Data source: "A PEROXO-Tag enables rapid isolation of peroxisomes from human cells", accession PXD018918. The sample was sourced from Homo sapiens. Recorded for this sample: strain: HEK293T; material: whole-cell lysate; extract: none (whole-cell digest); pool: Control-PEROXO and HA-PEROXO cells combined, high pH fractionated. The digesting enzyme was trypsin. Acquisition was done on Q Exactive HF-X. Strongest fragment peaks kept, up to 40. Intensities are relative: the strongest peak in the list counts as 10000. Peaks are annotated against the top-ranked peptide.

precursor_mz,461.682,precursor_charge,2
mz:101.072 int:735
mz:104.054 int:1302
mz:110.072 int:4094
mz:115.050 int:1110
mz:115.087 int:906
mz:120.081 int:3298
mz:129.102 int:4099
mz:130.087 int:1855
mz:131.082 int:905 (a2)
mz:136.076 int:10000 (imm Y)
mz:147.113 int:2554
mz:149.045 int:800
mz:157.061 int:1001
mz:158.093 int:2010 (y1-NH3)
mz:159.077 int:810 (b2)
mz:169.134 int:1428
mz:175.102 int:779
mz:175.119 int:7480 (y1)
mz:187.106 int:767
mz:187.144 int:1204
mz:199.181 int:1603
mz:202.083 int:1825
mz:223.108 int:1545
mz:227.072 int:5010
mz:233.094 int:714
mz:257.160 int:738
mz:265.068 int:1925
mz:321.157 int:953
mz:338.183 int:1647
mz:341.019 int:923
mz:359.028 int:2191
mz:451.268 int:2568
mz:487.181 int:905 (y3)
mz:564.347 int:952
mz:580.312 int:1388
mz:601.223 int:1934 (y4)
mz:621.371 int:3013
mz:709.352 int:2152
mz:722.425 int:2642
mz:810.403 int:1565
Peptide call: ASYNYC[Methylthio]R (0.95)
PTMs: methylthio (MMTS) blocking on C6
Formula: C38H55N11O12S2
Backbone bonds with an ion: 4 of 6
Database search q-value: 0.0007
Source protein: Putative ATP-dependent RNA helicase DHX57 (DHX57, Q6P158)
Order taken from the database: A1-S2, Y5-C6